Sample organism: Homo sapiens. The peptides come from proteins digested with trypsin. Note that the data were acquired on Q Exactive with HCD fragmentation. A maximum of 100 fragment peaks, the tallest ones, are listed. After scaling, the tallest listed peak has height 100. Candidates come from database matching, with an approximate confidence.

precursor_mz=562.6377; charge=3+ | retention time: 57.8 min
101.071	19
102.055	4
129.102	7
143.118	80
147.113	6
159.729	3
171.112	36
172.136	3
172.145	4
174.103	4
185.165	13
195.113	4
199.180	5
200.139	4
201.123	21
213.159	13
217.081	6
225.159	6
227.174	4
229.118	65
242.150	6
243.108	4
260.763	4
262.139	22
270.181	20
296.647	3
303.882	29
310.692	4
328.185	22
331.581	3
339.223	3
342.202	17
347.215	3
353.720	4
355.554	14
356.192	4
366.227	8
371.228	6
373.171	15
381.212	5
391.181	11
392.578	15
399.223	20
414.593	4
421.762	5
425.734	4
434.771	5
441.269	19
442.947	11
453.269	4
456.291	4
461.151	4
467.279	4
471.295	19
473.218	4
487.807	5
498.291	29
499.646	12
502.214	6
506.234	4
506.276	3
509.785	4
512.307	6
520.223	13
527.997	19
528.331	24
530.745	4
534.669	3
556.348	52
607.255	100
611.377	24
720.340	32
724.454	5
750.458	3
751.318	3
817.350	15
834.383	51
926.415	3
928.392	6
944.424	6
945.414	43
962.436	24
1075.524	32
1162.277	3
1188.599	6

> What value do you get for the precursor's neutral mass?
1684.891 Da, calculated as (m/z − 1.00728) × 3.

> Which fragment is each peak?
* 147.11 = y_1 +K
* 262.14 = y_2 +D
* 391.18 = y_3 +E
* 520.22 = y_4 +E
* 607.26 = y_5 +S
* 720.34 = y_6 +L
* 834.38 = y_7 +N
* 962.44 = y_8 +Q
* 1075.52 = y_9 +I
* 1188.60 = y_10 +I
* 171.11 = b_2 +GL
* 270.18 = b_3 +V
* 399.22 = b_4 +E
* 498.29 = b_5 +V
* 611.38 = b_6 +I
* 724.45 = b_7 +I
* 129.10 = y_1-18
* 373.17 = y_3-18
* 502.21 = y_4-18
* 817.35 = y_7-17
* 944.42 = y_8-18
* 945.41 = y_8-17
* 381.21 = b_4-18
* 143.12 = a_2
* 371.23 = a_4
* 185.17 = internal-LV-28
* 199.18 = internal-II-28
* 201.12 = internal-LS
* 213.16 = internal-LV
* 217.08 = internal-SE
* 227.17 = internal-II
* 229.12 = internal-VE
* 242.15 = internal-IQ
* 243.11 = internal-QN
* 328.19 = internal-VEV
* 342.20 = internal-LVE
* 356.19 = internal-IQN
* 441.27 = internal-LVEV
* 461.15 = internal-SEED
* 101.07 = imm. Q
* 102.06 = imm. E

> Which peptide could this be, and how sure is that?
GLVEVIIQNLSEEDK, 0.99

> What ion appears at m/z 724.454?
m/z 724.454 corresponds to b_7, i.e. the first 7 residues (GLVEVII), charge 1+.

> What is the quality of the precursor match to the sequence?
We calculate m/z 562.6367, so the error is +1.7 ppm.

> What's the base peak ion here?
The ion y_5 accounts for m/z 607.255: the last 5 residues (SEEDK), charge 1+.